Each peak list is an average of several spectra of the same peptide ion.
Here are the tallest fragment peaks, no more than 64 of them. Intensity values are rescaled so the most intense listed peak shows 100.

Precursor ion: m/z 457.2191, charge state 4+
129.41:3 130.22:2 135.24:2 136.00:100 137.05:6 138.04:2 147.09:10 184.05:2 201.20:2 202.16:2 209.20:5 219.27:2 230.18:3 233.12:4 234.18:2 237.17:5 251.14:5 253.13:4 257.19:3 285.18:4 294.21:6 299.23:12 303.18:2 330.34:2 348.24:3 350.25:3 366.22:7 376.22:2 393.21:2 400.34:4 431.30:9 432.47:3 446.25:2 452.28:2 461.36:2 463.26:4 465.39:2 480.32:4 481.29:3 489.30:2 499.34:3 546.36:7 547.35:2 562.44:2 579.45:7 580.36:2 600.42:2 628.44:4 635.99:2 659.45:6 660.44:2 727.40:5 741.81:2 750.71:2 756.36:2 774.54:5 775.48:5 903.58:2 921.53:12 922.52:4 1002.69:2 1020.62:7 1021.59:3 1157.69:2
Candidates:
* YYNDLHVFDLDHFK (99%)
PTMs: none | Chemical formula: C87H116N20O24 | Intensity explained: 59% | Cleavages seen: 9 of 13 | Order not fixed by the main ion series: Y1-L5
Fragment annotation: imm Y 136.00, y1 147.09, y2 294.21, a2 299.23, y5^2 330.34, y3 431.30, y3 13C 432.47, y4 546.36, y4 13C 547.35, y9^2 579.45, y5 659.45, y5 13C 660.44, y6 774.54, y7 921.53, y7 13C 922.52, y8 1020.62, y8 13C 1021.59, y9 1157.69

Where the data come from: Organism(s): Zea mays. The experiment used HCD for fragmentation. Fragment m/z values are accurate only to about 0.5.